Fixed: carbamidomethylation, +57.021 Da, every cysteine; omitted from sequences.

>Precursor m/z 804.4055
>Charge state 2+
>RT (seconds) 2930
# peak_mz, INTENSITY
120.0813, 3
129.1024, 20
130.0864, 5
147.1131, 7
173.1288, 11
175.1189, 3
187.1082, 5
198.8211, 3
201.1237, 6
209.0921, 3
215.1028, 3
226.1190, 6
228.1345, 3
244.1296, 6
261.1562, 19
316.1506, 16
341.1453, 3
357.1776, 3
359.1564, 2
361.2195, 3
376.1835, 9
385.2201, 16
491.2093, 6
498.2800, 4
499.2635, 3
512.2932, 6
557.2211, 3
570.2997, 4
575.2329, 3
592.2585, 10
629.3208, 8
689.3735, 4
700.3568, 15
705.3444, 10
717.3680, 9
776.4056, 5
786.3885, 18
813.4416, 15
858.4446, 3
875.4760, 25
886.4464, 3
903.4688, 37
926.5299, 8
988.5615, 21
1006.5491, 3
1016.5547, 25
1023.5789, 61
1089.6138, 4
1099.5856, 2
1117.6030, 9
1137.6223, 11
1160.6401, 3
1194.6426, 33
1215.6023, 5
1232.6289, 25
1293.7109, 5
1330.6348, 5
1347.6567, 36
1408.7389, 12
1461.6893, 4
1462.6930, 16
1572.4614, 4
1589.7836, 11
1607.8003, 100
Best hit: RIDNAFSVLTDDNK (almost certain, 99%)
PTMs: none
Monoisotopic mass: 1606.7951 Da
Precursor mass error: +0.8 ppm
Share of listed intensity explained: 61%
Backbone bonds with an ion: 10 of 13
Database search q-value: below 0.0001
Protein: Uncharacterized protein (FUT82_12870, A0A0B7GZW9)
Order not fixed by the main ion series: R1-D3, S7-V8
Explained peaks: 1607.8003 is p; 903.4688 is b8; 1347.6567 is b12; 1232.6289 is b11; 1016.5547 is b9; 875.4760 is a8; 988.5615 is a9; 129.1024 is y1-H2O; 261.1562 is y2; 786.3885 is b7-H2O; 385.2201 is b3; 592.2585 is y5; 705.3444 is y6; 1117.6030 is b10; 717.3680 is b6; 376.1835 is y3; 147.1131 is y1; 491.2093 is y4; 244.1296 is y2-NH3; 1330.6348 is b12-NH3; 1215.6023 is b11-NH3; 130.0864 is y1-NH3; 1461.6893 is b13; 1089.6138 is a10; 689.3735 is a6; 570.2997 is b5; 120.0813 is F immonium; 886.4464 is b8-NH3; 575.2329 is y5-NH3; 499.2635 is b4; 1099.5856 is b10-H2O; 359.1564 is y3-NH3
Apparently also in the isolation window: TVDVGNPILAMHSVR [z=2] - 175.1189 is y1; 201.1237 is b2; 316.1506 is b3; 361.2195 is y3; 498.2800 is y4; 629.3208 is y5; 700.3568 is y6; 813.4416 is y7; 926.5299 is y8; 1023.5789 is y9; 1137.6223 is y10; 1194.6426 is y11; 1293.7109 is y12; 1408.7389 is y13

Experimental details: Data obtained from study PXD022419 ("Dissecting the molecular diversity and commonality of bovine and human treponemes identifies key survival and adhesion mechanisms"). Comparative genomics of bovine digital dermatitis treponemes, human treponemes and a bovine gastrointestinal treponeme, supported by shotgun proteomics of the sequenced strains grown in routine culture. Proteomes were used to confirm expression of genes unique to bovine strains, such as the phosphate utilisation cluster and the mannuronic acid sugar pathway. The sample: organism: Treponema phagedenis; material: cell pellet. Enzymatic digestion was performed using trypsin. MS used: Q Exactive.